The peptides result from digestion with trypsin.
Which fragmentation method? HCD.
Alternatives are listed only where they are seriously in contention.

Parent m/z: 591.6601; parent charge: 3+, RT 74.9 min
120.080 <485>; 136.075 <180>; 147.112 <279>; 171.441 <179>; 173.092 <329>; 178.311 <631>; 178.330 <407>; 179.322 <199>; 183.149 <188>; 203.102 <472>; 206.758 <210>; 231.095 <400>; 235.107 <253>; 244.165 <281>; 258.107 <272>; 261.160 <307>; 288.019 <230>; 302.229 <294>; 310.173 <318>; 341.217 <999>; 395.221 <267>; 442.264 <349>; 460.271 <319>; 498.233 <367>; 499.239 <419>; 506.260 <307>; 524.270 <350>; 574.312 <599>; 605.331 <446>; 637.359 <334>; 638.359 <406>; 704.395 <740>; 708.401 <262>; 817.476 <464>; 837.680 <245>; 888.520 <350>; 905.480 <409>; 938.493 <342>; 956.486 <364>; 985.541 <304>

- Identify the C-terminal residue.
  Lysine (K).

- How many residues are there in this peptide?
  Its length is 16 residues.

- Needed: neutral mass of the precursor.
  With 1.00728 as the proton mass, (m/z − 1.00728) × 3 = 1771.958 Da.

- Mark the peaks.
  147.112 y1 +K | 244.165 y2 +P | 341.217 y3 +P | 442.264 y4 +T | 605.331 y5 +Y | 704.395 y6 +V | 817.476 y7 +I | 888.520 y8 +A | 231.095 b2 +TE | 956.486 b9 | 524.270 b5-H2O | 637.359 b6-H2O | 938.493 b9-H2O | 203.102 a2 | 173.092 int. TA | 136.075 imm(Y)

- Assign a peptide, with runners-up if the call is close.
  TEPTLIETAIVYTPPK, probability 99%